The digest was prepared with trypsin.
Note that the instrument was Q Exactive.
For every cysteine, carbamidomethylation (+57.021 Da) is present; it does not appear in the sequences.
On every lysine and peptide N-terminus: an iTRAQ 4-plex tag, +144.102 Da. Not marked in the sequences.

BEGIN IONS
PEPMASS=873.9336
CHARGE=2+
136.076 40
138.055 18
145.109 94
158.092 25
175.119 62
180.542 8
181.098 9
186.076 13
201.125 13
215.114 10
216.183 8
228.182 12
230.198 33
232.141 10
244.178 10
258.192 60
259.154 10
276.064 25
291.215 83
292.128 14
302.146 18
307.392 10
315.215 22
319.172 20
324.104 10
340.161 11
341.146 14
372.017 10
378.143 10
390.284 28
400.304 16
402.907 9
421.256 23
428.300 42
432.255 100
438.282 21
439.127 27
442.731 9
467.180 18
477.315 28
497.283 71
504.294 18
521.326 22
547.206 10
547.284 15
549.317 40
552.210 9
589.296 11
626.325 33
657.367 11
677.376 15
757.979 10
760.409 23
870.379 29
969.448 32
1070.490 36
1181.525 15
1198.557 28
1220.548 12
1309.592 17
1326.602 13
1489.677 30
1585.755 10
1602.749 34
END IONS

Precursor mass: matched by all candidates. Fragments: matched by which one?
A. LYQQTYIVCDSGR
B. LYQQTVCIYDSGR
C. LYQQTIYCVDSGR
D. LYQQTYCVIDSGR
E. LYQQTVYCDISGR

E

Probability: 0.99
Fragment ions:
m/z 136.076: imm Y
m/z 145.109: tag ion
m/z 158.092: y1-NH3
m/z 175.119: y1
m/z 201.125: int TV
m/z 215.114: y2-NH3
m/z 230.198: a1
m/z 232.141: y2
m/z 258.192: b1
m/z 276.064: int CD
m/z 292.128: int YQ
m/z 302.146: y3-NH3
m/z 319.172: y3
m/z 324.104: int YC
m/z 421.256: b2
m/z 432.255: y4
m/z 439.127: int YCD
m/z 521.326: a3
m/z 547.284: y5
m/z 549.317: b3
m/z 552.210: int YCDI
m/z 677.376: b4
m/z 760.409: b5-H2O
m/z 870.379: y7
m/z 969.448: y8
m/z 1070.490: y9
m/z 1181.525: y10-NH3
m/z 1198.557: y10
m/z 1309.592: y11-NH3
m/z 1326.602: y11
m/z 1489.677: y12